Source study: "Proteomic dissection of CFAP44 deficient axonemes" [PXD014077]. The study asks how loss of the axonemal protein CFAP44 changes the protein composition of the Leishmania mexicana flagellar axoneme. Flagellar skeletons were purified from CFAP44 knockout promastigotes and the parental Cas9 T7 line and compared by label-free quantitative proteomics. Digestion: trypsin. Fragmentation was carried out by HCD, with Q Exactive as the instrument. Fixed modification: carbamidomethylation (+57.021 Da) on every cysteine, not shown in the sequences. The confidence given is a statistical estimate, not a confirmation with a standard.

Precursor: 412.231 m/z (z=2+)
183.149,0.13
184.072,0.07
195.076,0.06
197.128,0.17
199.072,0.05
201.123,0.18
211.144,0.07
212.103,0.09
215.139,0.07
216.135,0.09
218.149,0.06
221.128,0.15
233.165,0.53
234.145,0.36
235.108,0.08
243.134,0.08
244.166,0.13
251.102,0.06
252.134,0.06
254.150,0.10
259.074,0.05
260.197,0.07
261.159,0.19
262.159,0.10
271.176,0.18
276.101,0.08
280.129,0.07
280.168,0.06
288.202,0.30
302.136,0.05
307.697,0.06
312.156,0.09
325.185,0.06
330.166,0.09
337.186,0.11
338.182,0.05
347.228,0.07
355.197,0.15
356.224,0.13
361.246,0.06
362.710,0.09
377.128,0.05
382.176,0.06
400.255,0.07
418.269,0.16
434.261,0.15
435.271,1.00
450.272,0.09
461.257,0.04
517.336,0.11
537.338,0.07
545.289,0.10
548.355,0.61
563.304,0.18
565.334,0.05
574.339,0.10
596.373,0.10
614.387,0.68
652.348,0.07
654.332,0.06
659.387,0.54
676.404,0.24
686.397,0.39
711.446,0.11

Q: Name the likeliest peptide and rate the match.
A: FLESLSK (98%)

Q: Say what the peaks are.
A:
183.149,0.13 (?)
184.072,0.07 (?)
195.076,0.06 (?)
197.128,0.17 (?)
199.072,0.05 (?)
201.123,0.18 (?)
211.144,0.07 (?)
212.103,0.09 (?)
215.139,0.07 (?)
216.135,0.09 (y(2)-18)
218.149,0.06 (?)
221.128,0.15 (?)
233.165,0.53 (a(2))
234.145,0.36 (y(2))
235.108,0.08 (?)
243.134,0.08 (?)
244.166,0.13 (?)
251.102,0.06 (?)
252.134,0.06 (?)
254.150,0.10 (?)
259.074,0.05 (?)
260.197,0.07 (?)
261.159,0.19 (b(2))
262.159,0.10 (?)
271.176,0.18 (?)
276.101,0.08 (?)
280.129,0.07 (?)
280.168,0.06 (?)
288.202,0.30 (?)
302.136,0.05 (?)
307.697,0.06 (?)
312.156,0.09 (?)
325.185,0.06 (?)
330.166,0.09 (?)
337.186,0.11 (?)
338.182,0.05 (?)
347.228,0.07 (y(3))
355.197,0.15 (?)
356.224,0.13 (?)
361.246,0.06 (?)
362.710,0.09 (?)
377.128,0.05 (?)
382.176,0.06 (?)
400.255,0.07 (?)
418.269,0.16 (?)
434.261,0.15 (y(4))
435.271,1.00 (?)
450.272,0.09 (?)
461.257,0.04 (?)
517.336,0.11 (?)
537.338,0.07 (?)
545.289,0.10 (y(5)-18)
548.355,0.61 (?)
563.304,0.18 (y(5))
565.334,0.05 (?)
574.339,0.10 (?)
596.373,0.10 (?)
614.387,0.68 (?)
652.348,0.07 (?)
654.332,0.06 (?)
659.387,0.54 (?)
676.404,0.24 (?)
686.397,0.39 (?)
711.446,0.11 (?)
Probably co-isolated: LPPVGTLK/2 at m/z 412.77, with 211.144 b(2), 260.197 y(2), 361.246 y(3), 418.269 y(4), 517.336 y(5), 565.334 b(6), 614.387 y(6), 711.446 y(7)